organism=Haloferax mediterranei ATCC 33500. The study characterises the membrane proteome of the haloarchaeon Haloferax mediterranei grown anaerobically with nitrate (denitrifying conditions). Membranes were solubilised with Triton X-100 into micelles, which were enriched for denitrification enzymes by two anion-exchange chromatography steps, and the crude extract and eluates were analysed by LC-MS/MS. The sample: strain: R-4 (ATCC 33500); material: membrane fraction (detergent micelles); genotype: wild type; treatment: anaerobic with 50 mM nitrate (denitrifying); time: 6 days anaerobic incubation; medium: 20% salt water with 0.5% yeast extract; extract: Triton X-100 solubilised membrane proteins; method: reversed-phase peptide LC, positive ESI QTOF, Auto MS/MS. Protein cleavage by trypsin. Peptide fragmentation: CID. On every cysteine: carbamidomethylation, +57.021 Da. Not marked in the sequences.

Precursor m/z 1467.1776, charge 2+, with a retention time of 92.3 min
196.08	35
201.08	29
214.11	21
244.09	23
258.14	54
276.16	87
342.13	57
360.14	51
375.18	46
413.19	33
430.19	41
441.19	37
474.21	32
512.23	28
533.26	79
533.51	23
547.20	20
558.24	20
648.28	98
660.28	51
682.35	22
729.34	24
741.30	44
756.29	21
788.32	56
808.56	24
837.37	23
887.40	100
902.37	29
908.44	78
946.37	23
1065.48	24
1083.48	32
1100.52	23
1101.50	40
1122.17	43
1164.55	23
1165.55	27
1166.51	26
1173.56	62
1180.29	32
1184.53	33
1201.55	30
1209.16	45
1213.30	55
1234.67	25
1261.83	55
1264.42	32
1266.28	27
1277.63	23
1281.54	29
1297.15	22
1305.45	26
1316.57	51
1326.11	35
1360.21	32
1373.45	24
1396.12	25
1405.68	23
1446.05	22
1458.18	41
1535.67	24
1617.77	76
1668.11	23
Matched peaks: y2 +EK = 276.16 | y4 +QE = 533.26 | y5 +D = 648.28 | y7 +FL = 908.44 | y9 +QQ = 1164.55 | y10 +L = 1277.63 | y11 +Q = 1405.68 | y13 +PD = 1617.77 | y20^2 = 1173.56 | b3 +ETE = 360.14 | b7 = 788.32 | b8 +V = 887.40 | b10 +NV = 1100.52 | b11 +T = 1201.55 | b12 +D = 1316.57 | b3-H2O = 342.13 | b10-NH3 = 1083.48 | b11-NH3 = 1184.53 | parent-H2O^2 = 1458.18 | internal AE = 201.08 | internal DQ = 244.09 | internal NVTD = 430.19 | y9 isotope = 1165.55
Top hit: ETEIDAEVNVTDPDQLQQFLDQEEK (prob. 0.98)
Modifications: none
Formula: C124H193N31O51
Intensity explained: 47%
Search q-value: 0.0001
Precursor neutral mass: 2932.341 Da